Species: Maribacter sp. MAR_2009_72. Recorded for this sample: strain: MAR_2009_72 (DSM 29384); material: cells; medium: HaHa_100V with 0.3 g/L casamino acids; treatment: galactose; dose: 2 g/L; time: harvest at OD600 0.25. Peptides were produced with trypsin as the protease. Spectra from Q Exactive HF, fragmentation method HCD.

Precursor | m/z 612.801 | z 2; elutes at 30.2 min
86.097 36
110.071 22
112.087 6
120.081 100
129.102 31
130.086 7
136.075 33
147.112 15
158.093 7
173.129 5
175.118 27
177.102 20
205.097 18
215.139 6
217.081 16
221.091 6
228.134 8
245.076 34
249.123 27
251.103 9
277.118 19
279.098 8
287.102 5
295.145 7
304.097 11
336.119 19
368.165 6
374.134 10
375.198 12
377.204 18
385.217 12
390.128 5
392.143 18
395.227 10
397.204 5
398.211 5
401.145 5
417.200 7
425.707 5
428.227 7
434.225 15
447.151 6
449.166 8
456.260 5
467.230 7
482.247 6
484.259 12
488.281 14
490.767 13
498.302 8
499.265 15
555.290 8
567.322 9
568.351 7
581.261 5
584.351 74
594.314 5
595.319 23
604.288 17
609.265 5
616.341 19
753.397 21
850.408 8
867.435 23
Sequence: DEINHQLAER
Probability correct: 99%
Other contenders: n/a
Chemical formula: C50H81N17O19; Theoretical neutral mass: 1223.5895 Da; Explained intensity: 34%; Bonds covered: 8 of 9; Specificity: one end was not made by the enzyme; Stretches of unproven order: A8-E9
Peaks accounted for:
ion	m/z
immonium L/I	86.097
immonium H	110.071
immonium R-NH3	112.087
y1-NH3	158.093
y1	175.118
a2	217.081
b2	245.076
y3	375.198
y6(2+)	377.204
b7(2+)	425.707
y7(2+)	434.225
y8-NH3(2+)	482.247
y4	488.281
y8(2+)	490.767
y9(2+)	555.290
prec-NH3(2+)	604.288
b5	609.265
y5	616.341
y6	753.397
b7	850.408
y7	867.435